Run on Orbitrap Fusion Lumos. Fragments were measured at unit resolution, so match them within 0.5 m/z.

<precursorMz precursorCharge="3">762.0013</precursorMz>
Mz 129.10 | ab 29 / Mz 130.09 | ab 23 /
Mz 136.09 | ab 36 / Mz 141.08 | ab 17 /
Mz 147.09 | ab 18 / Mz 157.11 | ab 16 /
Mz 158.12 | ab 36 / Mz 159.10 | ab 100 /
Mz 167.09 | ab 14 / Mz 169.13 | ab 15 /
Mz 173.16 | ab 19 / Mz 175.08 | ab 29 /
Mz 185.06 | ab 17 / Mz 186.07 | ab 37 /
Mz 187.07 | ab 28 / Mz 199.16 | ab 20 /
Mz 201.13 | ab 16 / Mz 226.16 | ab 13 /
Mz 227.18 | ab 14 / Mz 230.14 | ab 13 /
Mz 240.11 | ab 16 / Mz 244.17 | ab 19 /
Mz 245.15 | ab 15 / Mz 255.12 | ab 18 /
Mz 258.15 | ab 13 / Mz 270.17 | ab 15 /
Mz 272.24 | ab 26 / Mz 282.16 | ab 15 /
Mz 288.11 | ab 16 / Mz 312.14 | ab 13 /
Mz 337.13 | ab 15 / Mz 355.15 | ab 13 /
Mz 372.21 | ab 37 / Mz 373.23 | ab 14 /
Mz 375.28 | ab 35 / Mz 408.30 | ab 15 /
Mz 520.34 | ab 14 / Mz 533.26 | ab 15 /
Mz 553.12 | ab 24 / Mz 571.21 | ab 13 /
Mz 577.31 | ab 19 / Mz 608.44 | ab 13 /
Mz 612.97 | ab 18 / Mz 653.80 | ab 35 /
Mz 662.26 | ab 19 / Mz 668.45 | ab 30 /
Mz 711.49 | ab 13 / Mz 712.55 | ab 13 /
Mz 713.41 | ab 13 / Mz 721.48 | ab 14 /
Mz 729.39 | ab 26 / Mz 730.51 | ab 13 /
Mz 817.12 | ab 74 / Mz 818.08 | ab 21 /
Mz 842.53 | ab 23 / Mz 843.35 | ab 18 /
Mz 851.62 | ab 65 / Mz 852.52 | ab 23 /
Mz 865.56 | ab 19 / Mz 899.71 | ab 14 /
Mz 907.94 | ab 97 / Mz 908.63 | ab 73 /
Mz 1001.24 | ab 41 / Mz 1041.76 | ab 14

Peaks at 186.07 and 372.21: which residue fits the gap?
The interval measures 186.14 and matches tryptophan (W), residue mass 186.08.

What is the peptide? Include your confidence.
{"NAWLS[Phospho]PNDSDRELESDLSR": "99%"}

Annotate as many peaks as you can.
y1 (175.08); y3 (375.28); y5 (577.31); y9^2 (553.12); y11^2 (653.80); y12^2 (711.49); y14^2 (817.12); b2 (186.07); b3 (372.21); b9^2 (533.26); y1-18 (157.11); y2-18 (244.17); y15-98^2 (851.62); y16-98^2 (907.94); y17-98^2 (1001.24); b2-17 (169.13); b3-17 (355.15); a2 (158.12); p-98^3 (729.39); Imm-W (159.10)

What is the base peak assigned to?
m/z 159.10 corresponds to Imm-W, i.e. the immonium ion of tryptophan.

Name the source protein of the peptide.
Protein unc-13 homolog C (Unc13c, Q8K0T7), residues 442 to 460.

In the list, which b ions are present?
b2, b3 and b9.

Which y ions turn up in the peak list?
y1, y3, y5, y9, y11, y12 and y14.